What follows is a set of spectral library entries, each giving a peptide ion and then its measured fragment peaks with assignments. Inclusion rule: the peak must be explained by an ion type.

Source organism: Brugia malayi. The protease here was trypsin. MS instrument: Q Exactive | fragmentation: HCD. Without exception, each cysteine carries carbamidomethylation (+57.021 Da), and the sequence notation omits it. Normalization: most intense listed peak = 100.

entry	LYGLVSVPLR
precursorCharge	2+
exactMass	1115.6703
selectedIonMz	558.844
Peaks
112.086   4 Imm-R-NH3
136.075   100 Imm-Y
175.118   27 y1
183.148   19 internal-PL-CO
211.143   5 internal-PL
249.158   65 a2
271.174   6 y2-NH3
277.153   27 b2
334.174   50 b3
368.227   33 y3-NH3
385.253   15 y3
419.263   6 a4
433.241   4 internal-YGLV
447.259   5 b4
484.319   6 y4
571.353   62 y5
670.420   55 y6
783.503   6 y7
840.525   83 y8
1116.672   4 prec
Reliability: 99%

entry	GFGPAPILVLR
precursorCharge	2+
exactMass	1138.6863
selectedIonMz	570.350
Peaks
120.081   62 Imm-F
127.086   37 internal-GP-CO
141.102   17 internal-PA-CO
155.081   44 internal-GP
158.092   7 y1-NH3
169.097   9 internal-PA
175.118   23 y1
177.102   53 a2
183.149   34 internal-PI-CO
205.096   23 b2
211.143   24 internal-PI
226.117   9 internal-GPA
262.118   6 b3
288.201   8 y2
324.227   17 internal-PIL
355.748   51 y6++
387.271   5 y3
391.264   6 y7++
423.295   10 internal-PILV
439.792   21 y8++
468.304   31 y9++
500.354   30 y4
561.342   29 prec-H2O++
613.436   7 y5
710.490   100 y6
781.525   24 y7
878.576   9 y8
935.600   18 y9
Reliability: 99%

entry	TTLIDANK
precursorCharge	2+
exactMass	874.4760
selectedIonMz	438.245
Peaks
129.102   56 y1-H2O
130.086   100 y1-NH3
147.112   27 y1
175.107   61 a2
185.091   40 b2-H2O
187.143   24 internal-TL-CO
203.102   45 b2
215.137   9 internal-TL
229.117   6 internal-ID
244.128   9 y2-NH3
261.154   23 y2
298.175   12 b3-H2O
315.163   7 y3-NH3
332.191   12 y3
447.217   29 y4
560.300   65 y5
673.384   75 y6
Reliability: 99%

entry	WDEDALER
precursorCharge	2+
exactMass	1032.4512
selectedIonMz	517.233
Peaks
102.055   3 Imm-E
112.087   6 Imm-R-NH3
158.092   8 y1-NH3
159.091   100 Imm-W
175.118   42 y1
215.138   3 internal-LE-CO
217.082   7 internal-DE-CO
227.065   2 internal-DE-H2O
243.133   4 internal-LE
245.076   11 internal-DE
287.134   9 y2-NH3
300.156   2 internal-DAL
302.113   8 b2
304.161   19 y2
316.113   3 internal-EDA
360.102   10 internal-DED
400.218   3 y3-NH3
417.244   21 y3
488.281   41 y4
508.718   41 prec-NH3++
603.308   26 y5
714.341   10 y6-H2O
732.349   39 y6
847.377   35 y7
Reliability: 99%